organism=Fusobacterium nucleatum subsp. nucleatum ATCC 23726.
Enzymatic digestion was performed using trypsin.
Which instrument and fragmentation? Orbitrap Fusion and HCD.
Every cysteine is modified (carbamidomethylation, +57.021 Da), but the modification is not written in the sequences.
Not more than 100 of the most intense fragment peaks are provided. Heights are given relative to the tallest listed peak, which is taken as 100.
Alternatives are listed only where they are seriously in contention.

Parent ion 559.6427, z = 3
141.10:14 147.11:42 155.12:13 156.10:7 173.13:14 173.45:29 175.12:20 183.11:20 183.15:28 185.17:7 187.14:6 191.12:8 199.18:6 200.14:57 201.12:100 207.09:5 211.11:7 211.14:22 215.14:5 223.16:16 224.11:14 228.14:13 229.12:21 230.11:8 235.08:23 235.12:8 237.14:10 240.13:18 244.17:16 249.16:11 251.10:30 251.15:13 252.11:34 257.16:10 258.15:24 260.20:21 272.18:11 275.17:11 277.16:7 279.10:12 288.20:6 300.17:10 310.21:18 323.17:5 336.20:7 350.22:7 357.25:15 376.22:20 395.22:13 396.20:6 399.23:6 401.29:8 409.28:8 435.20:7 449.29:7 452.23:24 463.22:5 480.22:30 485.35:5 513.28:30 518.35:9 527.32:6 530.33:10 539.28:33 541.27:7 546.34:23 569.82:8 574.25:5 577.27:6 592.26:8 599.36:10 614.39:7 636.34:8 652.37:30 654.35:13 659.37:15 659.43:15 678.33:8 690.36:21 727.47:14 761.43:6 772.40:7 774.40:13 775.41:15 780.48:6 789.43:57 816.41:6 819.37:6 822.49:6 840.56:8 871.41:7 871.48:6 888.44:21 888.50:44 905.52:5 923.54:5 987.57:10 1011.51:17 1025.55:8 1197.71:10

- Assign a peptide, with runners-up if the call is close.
  DINHPIVVHIYTQK, probability 99%

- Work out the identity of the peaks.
  y1	147.11
a2	201.12
b2-H2O	211.11
b2	229.12
y2-H2O	257.16
y2-NH3	258.15
y2	275.17
internal PIV	310.21
internal VVH	336.20
internal VHI	350.22
y3	376.22
b7++	395.22
internal PIVV	409.28
internal IVVH	449.29
a4	452.23
b4	480.22
b9++	513.28
y4	539.28
internal PIVVH	546.34
b10++	569.82
b5	577.27
y10++	599.36
y5	652.37
y11-NH3++	659.37
internal PIVVHI	659.43
b6	690.36
a7	761.43
b7-NH3	772.40
b7	789.43
b8	888.50
y8	987.57
b9	1025.55
y10	1197.71